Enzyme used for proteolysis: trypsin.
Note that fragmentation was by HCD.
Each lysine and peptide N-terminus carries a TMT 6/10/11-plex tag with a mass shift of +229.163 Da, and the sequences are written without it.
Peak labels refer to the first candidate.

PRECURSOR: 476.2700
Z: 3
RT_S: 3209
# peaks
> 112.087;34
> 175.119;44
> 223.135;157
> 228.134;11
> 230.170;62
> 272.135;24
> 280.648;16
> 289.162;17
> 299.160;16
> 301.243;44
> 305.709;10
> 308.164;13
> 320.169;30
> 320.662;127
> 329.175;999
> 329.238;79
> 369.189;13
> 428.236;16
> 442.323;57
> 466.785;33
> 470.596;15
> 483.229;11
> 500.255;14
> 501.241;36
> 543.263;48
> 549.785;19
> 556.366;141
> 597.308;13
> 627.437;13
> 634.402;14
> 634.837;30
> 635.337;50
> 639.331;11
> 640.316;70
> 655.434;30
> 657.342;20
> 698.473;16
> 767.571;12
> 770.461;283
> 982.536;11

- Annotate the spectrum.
  175.12 = y1 | 289.16 = y2 | 223.14 = y3^2 | 280.65 = y4^2 | 657.34 = y5 | 329.18 = y5^2 | 549.79 = y9^2 | 329.24 = b1 | 442.32 = b2 | 556.37 = b3 | 655.43 = b4 | 770.46 = b5 | 982.54 = b7 | 272.14 = y2-17 | 428.24 = y3-17 | 543.26 = y4-17 | 639.33 = y5-18 | 640.32 = y5-17 | 320.17 = y5-18^2 | 320.66 = y5-17^2 | 301.24 = a1 | 627.44 = a4 | 470.60 = precursor-17^3 | 228.13 = internal LN | 369.19 = internal PDR | 483.23 = internal PDRN | 112.09 = immonium R-17 | 230.17 = whole tag

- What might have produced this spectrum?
  VLNVDPDRNR (prob. 99%)

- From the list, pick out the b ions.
  b1, b2, b3, b4, b5 and b7.